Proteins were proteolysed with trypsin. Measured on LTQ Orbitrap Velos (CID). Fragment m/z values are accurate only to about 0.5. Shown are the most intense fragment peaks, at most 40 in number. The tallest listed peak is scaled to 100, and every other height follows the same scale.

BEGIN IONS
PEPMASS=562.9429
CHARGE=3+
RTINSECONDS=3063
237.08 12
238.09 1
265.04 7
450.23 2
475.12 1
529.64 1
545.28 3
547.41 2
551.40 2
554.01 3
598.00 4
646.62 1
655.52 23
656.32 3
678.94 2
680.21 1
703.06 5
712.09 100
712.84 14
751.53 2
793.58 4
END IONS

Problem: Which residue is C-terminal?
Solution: Arginine, written R.

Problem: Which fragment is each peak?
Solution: 551.40 y5, 598.00 y10²⁺, 655.52 y11²⁺ +D, 712.09 y12²⁺ +I, 265.04 b2 +TY, 703.06 y12-H2O²⁺, 237.08 a2

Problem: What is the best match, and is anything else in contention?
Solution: TYIDTYHLEAASFR
Est. probability: 99%

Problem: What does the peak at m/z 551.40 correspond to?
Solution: That's y5 at m/z 551.40, in other words the last 5 residues (AASFR), charge 1+.

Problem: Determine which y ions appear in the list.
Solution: y5, y10, y11 and y12.

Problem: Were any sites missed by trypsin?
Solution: No.